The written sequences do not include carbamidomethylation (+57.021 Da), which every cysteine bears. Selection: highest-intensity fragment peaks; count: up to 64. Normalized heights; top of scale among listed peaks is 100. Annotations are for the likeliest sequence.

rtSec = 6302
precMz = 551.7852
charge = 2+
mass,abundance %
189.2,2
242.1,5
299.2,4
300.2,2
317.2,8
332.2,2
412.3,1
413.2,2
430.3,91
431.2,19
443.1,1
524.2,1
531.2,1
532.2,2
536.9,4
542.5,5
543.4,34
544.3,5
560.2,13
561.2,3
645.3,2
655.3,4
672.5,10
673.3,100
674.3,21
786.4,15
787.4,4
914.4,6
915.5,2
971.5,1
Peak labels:
- y2, 189.2
- y3-18, 299.2
- y3, 317.2
- b3, 332.2
- y4-18, 412.3
- y4, 430.3
- b4, 431.2
- y5, 543.4
- y5 isotope, 544.3
- b5, 560.2
- b5 isotope, 561.2
- b6-18, 655.3
- y6, 672.5
- b6, 673.3
- b6 isotope, 674.3
- b7, 786.4
- b7 isotope, 787.4
- b8, 914.4
- b8 isotope, 915.5
- b9, 971.5
Top candidate: SDEVEIIQGL
Conf.: high, 99%
Close rivals: none found
Modifications: none | Theoretical neutral mass: 1101.5554 Da | Protein match: Collagen alpha-1(VI) chain (COL6A1, P12109) | Location: 94-103 | Protein's organism: Homo sapiens

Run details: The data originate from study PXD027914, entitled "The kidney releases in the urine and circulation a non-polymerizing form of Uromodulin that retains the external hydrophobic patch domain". The analysed material came from Homo sapiens. Sample conditions: method: Orbitrap Fusion Lumos, chymotrypsin digest, CID. The peptides result from digestion with chymotrypsin. Acquired with CID fragmentation. Fragments were measured at unit resolution, so match them within 0.5 m/z.